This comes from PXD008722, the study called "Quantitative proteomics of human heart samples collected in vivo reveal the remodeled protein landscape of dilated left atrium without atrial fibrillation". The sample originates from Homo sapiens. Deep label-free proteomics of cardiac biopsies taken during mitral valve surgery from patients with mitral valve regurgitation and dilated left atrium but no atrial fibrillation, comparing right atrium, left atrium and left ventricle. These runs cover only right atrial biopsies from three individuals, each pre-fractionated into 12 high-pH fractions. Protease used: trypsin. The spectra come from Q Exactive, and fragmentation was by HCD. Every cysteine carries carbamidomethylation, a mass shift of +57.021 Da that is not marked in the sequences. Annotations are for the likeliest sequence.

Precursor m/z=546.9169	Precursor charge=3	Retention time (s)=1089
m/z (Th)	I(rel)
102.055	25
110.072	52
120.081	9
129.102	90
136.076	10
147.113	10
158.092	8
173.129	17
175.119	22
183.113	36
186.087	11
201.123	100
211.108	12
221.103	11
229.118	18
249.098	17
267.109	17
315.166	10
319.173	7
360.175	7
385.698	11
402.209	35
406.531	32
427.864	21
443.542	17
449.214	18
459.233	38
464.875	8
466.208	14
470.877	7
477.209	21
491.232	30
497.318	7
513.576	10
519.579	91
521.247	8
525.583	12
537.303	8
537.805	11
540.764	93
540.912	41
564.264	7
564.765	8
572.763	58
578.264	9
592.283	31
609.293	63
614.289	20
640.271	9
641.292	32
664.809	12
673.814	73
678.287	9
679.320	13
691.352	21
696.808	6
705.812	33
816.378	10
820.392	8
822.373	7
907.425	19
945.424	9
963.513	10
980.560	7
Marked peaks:
  175.119 y1 +R
  319.173 y3 +GS
  466.208 y4 +M(ox)
  678.287 y6 +PD
  491.232 y8++ +FR
  572.763 y9++ +Y
  641.292 y10++ +H
  427.864 y10+++
  705.812 y11++ +E
  470.877 y11+++
  229.118 b2 +EV
  158.092 y1-NH3
  402.209 y4-CH4SO
  614.289 y6-CH4SO
  816.378 y7-H2O
  459.233 y8-CH4SO++
  540.764 y9-CH4SO++
  609.293 y10-CH4SO++
  673.814 y11-CH4SO++
  696.808 y11-H2O++
  211.108 b2-H2O
  477.209 b4-H2O
  640.271 b5-H2O
  521.247 b8-NH3++
  578.264 b9-H2O++
  102.055 a1
  201.123 a2
  525.583 p-CH4SO+++
  540.912 p-H2O+++
  110.072 imm H
  120.081 imm F
  136.076 imm Y
Match: EVEHYFRPDM(ox)GSR (almost certain, 99%)
Mods: oxidation on M10; Monoisotopic mass: 1637.7256 Da; Error: +2.0 ppm; Backbone bonds with an ion: 8 of 12; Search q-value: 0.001; Stretches of unproven order: E1-V2, F6-R7, P8-D9, G11-S12